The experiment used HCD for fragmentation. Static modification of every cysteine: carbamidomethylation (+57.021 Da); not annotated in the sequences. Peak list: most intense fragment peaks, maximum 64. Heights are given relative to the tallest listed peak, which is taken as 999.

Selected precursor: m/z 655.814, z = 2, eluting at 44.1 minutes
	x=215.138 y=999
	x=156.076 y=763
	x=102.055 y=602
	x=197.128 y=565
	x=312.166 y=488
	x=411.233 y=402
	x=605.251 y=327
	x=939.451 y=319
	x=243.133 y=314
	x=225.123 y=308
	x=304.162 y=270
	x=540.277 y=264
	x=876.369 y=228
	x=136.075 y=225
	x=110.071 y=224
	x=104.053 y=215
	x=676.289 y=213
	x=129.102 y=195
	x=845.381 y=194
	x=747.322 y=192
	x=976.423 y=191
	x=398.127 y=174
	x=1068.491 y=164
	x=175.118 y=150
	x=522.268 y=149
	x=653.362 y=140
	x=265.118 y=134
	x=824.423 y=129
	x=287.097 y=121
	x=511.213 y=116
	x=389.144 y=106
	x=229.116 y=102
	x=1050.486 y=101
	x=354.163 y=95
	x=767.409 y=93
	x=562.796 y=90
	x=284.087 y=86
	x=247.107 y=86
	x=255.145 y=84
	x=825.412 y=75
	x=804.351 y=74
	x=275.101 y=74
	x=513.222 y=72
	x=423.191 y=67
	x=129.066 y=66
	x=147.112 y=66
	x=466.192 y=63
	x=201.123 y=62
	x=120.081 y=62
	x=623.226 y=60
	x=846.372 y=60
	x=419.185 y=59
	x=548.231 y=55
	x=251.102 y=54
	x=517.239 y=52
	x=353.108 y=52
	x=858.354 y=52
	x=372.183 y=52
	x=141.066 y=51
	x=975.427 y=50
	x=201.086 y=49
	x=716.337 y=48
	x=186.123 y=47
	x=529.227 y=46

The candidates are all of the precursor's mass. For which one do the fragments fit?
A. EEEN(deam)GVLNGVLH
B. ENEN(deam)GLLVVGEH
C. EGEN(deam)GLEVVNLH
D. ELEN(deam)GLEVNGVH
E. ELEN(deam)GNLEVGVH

E, that is, ELEN(deam)GNLEVGVH. Tally of matched b and y ions: 1 for A, 3 for B, 1 for C, 9 for D and 11 for E.

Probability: 98%
Ion assignments: {"156.08": "y1 +H", "255.15": "y2 +V", "312.17": "y3 +G", "411.23": "y4 +V", "540.28": "y5 +E", "653.36": "y6 +L", "767.41": "y7 +N", "824.42": "y8 +G", "939.45": "y9 +N(deam)", "1068.49": "y10 +E", "243.13": "b2 +EL", "522.27": "y5-H2O", "1050.49": "y10-H2O", "225.12": "b2-H2O", "354.16": "b3-H2O", "102.06": "a1", "215.14": "a2", "201.12": "int(EV-CO)", "229.12": "int(EV)", "287.10": "int(N(deam)GN)", "110.07": "imm. H"}